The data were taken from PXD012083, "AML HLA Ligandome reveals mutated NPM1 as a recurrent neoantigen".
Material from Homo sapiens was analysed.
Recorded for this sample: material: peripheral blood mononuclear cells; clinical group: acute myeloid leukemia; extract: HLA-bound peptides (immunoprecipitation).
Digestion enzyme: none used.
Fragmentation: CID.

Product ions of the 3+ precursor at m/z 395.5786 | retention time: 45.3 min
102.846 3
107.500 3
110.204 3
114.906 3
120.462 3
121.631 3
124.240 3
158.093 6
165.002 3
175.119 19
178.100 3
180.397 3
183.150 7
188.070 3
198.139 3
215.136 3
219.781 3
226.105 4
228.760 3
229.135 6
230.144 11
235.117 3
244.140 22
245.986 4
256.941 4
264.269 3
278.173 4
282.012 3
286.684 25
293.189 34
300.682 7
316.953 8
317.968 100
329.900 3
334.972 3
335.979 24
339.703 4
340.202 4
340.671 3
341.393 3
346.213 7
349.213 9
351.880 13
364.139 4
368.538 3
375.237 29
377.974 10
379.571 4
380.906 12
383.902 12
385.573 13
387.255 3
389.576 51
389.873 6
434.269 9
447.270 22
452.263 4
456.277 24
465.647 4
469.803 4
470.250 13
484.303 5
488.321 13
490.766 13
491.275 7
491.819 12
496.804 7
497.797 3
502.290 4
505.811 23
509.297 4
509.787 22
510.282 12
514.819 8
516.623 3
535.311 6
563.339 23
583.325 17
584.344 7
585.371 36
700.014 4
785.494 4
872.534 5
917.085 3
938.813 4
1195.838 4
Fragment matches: precursor-H2O³⁺ at 389.576, y5 at 585.371, y5²⁺ at 293.189, y3 at 375.237, b8²⁺ at 456.277, b9²⁺ at 505.811, b4²⁺ at 244.140, b8-H2O²⁺ at 447.270, y1 at 175.119, b5-NH3 at 583.325, y4 at 488.321, b4-NH3 at 470.250, b6²⁺ at 349.213, y9²⁺ at 514.819, b9-H2O²⁺ at 496.804, b5²⁺ at 300.682, y1-NH3 at 158.093, y8 at 872.534, b6-H2O²⁺ at 340.202, y7 at 785.494
Assignment: RRSSIPITVR
Posterior probability: 99%
Elemental formula: C50H93N19O14
Precursor error: -0.8 ppm
Matched intensity: 41%
Backbone bonds with an ion: 9 of 9
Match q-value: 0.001
Organism: Homo sapiens
Measured neutral mass: 1183.714 Da
Stretches of unproven order: none